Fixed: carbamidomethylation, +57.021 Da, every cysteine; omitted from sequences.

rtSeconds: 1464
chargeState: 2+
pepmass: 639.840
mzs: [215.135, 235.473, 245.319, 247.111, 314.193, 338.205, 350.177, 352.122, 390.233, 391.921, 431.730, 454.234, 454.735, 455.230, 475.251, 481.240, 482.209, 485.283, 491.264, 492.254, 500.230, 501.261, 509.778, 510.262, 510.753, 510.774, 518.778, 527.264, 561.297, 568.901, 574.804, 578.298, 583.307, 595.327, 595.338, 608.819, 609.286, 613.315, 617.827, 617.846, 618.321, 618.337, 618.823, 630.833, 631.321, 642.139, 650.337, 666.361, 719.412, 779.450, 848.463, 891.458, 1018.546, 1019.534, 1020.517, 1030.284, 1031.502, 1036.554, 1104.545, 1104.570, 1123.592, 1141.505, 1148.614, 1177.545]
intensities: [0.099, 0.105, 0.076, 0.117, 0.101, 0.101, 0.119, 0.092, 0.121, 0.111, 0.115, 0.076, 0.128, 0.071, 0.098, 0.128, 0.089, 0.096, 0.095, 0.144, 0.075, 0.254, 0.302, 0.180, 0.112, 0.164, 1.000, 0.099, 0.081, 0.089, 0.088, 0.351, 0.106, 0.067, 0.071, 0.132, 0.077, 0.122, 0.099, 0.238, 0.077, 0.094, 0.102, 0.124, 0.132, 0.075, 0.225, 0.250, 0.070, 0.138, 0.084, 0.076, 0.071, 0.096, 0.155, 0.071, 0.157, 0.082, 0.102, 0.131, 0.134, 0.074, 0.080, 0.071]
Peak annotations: none
Sequence: unidentified
Precursor neutral mass: 1277.665 Da

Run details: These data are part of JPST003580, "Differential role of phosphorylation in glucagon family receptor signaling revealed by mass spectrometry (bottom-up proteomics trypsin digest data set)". Sample species: Homo sapiens. Sample conditions: strain: FreeStyle 293-F; material: cells; treatment: vehicle (DMSO); time: 10 min. Protein digestion was performed with trypsin.